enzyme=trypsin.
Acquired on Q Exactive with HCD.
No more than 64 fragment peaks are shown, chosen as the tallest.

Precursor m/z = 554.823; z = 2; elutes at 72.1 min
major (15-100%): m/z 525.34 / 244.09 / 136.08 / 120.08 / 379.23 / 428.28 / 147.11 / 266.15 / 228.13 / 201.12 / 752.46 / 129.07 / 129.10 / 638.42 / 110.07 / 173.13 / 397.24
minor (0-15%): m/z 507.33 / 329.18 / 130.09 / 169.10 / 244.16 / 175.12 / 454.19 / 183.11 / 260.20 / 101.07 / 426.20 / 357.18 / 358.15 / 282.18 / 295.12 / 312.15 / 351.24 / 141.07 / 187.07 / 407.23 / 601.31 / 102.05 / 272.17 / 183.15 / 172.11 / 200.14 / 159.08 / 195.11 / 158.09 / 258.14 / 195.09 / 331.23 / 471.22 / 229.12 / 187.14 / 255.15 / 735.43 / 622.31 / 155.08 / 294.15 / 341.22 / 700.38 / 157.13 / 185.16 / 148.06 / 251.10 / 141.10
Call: AGDLNLPPAIK [firm]
Mods: none
Molecular formula: C50H85N13O15
Calculated monoisotopic mass: 1107.6288 Da
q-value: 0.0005
Observed mass: 1107.631 Da
Residues whose order the peaks leave open: A1-G2
Assignments:
- 147.11: y1
- 260.20: y2
- 331.23: y3
- 428.28: y4
- 525.34: y5
- 638.42: y6
- 752.46: y7
- 129.07: b2
- 244.09: b3
- 357.18: b4
- 471.22: b5
- 129.10: y1-H2O
- 130.09: y1-NH3
- 735.43: y7-NH3
- 454.19: b5-NH3
- 101.07: a2
- 329.18: a4
- 141.10: int PA-CO
- 169.10: int PA
- 195.11: int PP
- 200.14: int LN-CO
- 201.12: int DL-CO
- 228.13: int LN
- 229.12: int DL
- 266.15: int PPA
- 282.18: int PAI
- 341.22: int LNL
- 379.23: int LPPA